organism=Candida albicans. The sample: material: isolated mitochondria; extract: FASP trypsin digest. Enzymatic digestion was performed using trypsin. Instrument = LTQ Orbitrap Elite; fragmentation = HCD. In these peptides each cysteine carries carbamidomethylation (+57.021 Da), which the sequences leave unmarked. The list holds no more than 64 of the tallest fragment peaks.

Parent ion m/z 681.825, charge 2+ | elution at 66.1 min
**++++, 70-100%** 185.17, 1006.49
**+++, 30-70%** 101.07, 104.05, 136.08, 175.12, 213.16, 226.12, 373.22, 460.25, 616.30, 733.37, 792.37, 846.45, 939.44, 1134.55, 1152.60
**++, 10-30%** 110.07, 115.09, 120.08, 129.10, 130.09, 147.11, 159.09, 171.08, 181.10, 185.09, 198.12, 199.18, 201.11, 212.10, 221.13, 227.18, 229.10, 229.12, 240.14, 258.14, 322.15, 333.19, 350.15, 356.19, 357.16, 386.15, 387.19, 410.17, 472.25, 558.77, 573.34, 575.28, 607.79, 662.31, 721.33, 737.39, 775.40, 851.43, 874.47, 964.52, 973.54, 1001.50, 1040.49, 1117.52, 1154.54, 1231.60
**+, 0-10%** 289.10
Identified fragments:
mz,ion
175.12,y1 +R
373.22,y3 +PT
460.25,y4 +S
573.34,y5 +L
733.37,y6 +C
846.45,y7 +L
1006.49,y8 +C
1134.55,y9 +Q
1231.60,y10 +P
616.30,y10²⁺
229.10,b2 +MP
357.16,b3 +Q
356.19,y3-NH3
1117.52,y9-NH3
558.77,y9-H2O²⁺
607.79,y10-NH3²⁺
201.11,a2
386.15,internal PQC
101.07,immonium Q
104.05,immonium M
Candidate: MPQCLCLSPTR
Assignment confidence: 0.99
Next best: none
Chemical formula: C55H95N17O17S3
Intensity explained: 42%
Bond coverage: 9 of 10
Source protein: ATP-dependent RNA helicase DBP5 (DBP5, Q5AJD0)
Position in protein: 220-230
Protein's organism: Candida albicans
Neutral mass: 1361.635 Da